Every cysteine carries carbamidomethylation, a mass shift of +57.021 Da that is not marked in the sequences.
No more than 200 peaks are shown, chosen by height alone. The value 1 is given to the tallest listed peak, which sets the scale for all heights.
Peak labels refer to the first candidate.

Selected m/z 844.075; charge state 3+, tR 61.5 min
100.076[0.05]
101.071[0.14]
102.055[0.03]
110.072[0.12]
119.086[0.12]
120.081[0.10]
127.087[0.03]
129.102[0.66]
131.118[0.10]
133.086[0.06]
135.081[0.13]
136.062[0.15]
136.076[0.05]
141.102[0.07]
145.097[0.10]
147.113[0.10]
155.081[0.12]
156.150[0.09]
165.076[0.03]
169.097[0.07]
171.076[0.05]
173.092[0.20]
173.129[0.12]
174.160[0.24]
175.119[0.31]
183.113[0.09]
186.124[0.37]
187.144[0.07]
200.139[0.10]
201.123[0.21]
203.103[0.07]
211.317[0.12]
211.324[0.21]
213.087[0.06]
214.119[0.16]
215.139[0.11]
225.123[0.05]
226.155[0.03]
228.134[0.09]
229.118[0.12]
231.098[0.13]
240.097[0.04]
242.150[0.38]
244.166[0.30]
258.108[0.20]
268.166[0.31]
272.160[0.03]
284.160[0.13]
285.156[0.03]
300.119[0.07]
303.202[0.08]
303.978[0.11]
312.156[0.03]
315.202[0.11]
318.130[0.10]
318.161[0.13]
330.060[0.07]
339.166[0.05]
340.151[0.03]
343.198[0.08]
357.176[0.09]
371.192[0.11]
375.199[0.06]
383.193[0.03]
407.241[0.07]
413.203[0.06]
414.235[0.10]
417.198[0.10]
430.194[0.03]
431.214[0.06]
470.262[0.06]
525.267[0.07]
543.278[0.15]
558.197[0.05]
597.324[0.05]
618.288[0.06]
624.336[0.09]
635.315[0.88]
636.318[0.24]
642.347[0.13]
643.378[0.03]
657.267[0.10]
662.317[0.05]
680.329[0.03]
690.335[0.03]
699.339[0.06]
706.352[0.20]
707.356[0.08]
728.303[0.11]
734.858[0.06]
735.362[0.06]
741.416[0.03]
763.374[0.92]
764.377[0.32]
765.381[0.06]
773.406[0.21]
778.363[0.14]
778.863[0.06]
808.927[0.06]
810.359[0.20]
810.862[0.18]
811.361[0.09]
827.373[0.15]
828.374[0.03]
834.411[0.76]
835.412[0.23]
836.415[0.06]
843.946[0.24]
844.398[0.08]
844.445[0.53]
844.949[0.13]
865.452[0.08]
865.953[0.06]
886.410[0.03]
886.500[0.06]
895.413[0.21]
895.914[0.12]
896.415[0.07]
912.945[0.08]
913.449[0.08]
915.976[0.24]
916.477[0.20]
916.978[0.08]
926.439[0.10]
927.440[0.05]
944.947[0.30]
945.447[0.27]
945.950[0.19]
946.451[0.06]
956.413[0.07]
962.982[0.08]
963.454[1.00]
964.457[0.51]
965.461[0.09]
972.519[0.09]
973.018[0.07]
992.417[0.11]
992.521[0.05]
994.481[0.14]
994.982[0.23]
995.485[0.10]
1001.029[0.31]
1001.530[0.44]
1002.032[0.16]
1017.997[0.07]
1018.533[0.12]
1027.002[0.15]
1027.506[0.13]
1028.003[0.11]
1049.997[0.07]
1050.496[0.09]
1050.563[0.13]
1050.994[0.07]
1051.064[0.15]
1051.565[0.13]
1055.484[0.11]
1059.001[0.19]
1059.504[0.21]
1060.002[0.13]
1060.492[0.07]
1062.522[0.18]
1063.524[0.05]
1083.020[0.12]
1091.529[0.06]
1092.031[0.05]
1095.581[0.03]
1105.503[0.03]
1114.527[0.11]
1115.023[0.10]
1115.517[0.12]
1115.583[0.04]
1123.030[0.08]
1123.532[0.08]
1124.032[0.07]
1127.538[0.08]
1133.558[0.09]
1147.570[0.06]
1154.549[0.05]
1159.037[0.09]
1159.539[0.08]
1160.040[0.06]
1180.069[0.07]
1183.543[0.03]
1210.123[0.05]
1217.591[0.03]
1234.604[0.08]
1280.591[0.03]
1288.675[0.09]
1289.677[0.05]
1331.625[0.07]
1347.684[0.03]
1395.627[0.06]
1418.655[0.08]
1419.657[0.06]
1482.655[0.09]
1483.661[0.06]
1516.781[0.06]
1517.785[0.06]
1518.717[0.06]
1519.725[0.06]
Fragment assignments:
- y1 +R, 175.119
- y3 +AE, 375.199
- y5 +PY, 635.315
- y5²⁺, 318.161
- y6 +A, 706.352
- y7 +G, 763.374
- y8 +A, 834.411
- y9 +E, 963.454
- y10 +V, 1062.522
- y11 +A, 1133.558
- y12 +M[Oxidation], 1280.591
- y13 +D, 1395.627
- y14 +S, 1482.655
- y15²⁺ +H, 810.359
- y17²⁺ +GL, 895.413
- y18²⁺ +V, 944.947
- y19²⁺ +V, 994.481
- y20²⁺ +E, 1059.001
- y21²⁺ +Q, 1123.030
- b2 +AT, 173.092
- b4 +LQ, 414.235
- b5 +E, 543.278
- b6 +V, 642.347
- b7 +V, 741.416
- b13²⁺, 699.339
- b14²⁺ +A, 734.858
- b18²⁺, 912.945
- y5-NH3, 618.288
- y13-CH4SO, 1331.625
- y14-CH4SO, 1418.655
- y15-CH4SO²⁺, 778.363
- y17-H2O²⁺, 886.410
- y20-CH4SO²⁺, 1027.002
- y20-H2O²⁺, 1049.997
- y21-NH3²⁺, 1114.527
- b2-H2O, 155.081
- b3-H2O, 268.166
- b5-H2O, 525.267
- b6-H2O, 624.336
- b13-H2O²⁺, 690.335
- a2, 145.097
- internal AP-CO, 141.102
- internal AP, 169.097
- internal TL-CO, 187.144
- internal EV-CO, 201.123
- internal TL, 215.139
- internal EV, 229.118
- internal QE-H2O, 240.097
- internal LQ, 242.150
- internal QE, 258.108
- internal QEV-H2O, 339.166
- internal TLQ, 343.198
- internal QEV, 357.176
- internal LQE, 371.192
- internal VGLH, 407.241
- internal LQEV, 470.262
- Q immonium, 101.071
- E immonium, 102.055
- H immonium, 110.072
- Y immonium, 136.076
- y5 isotope, 636.318
- y6 isotope, 707.356
- b14²⁺ isotope, 735.362
- y7 isotope, 764.377
- y7 2nd isotope, 765.381
- y15-CH4SO²⁺ isotope, 778.863
- y15²⁺ isotope, 810.862
- y15²⁺ 2nd isotope, 811.361
- y8 isotope, 835.412
- y8 2nd isotope, 836.415
- y17²⁺ isotope, 895.914
- y17²⁺ 2nd isotope, 896.415
- b18²⁺ isotope, 913.449
- y18²⁺ isotope, 945.447
- y18²⁺ 2nd isotope, 945.950
- y18²⁺ 3rd isotope, 946.451
- y9 isotope, 964.457
- y9 2nd isotope, 965.461
- y19²⁺ isotope, 994.982
- y19²⁺ 2nd isotope, 995.485
- y20-CH4SO²⁺ isotope, 1027.506
- y20-CH4SO²⁺ 2nd isotope, 1028.003
- y20-H2O²⁺ isotope, 1050.496
- y20-H2O²⁺ 2nd isotope, 1050.994
- y20²⁺ isotope, 1059.504
- y20²⁺ 2nd isotope, 1060.002
- y10 isotope, 1063.524
- y21-NH3²⁺ isotope, 1115.023
- y21-NH3²⁺ 2nd isotope, 1115.517
- y21²⁺ isotope, 1123.532
- y21²⁺ 2nd isotope, 1124.032
- y14-CH4SO isotope, 1419.657
- y14 isotope, 1483.661
First choice: ATLQEVVGLHSDM[Oxidation]AVEAGAPYAER - 90%
Modified residues: oxidation on M13
From protein: Immunoglobulin superfamily member 8 (Igsf8, A0A0R4J117)
Organism: Mus musculus

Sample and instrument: Sample species: Mus musculus. Brain hemispheres were dissociated to single cells, UV254-cross-linked or not, lysed in GndHCl and LysC-digested. Lysates were pre-cleared with empty beads (some samples), pulled down with oligo(dT), RNase-treated and trypsin-digested. Peptides were desalted on SCX/C18 StageTips and run by nanoLC-MS/MS on a Q Exactive HF with HCD DDA top12. Recorded for this sample: material: brain hemisphere dissociated cells; genotype: wild type (R6/2 littermate); treatment: not cross-linked; extract: oligo(dT) pull-down of RNA-bound peptides; method: Q Exactive HF, C18 nanoLC, DDA. Protein digestion was performed with trypsin. The spectra were recorded with HCD fragmentation.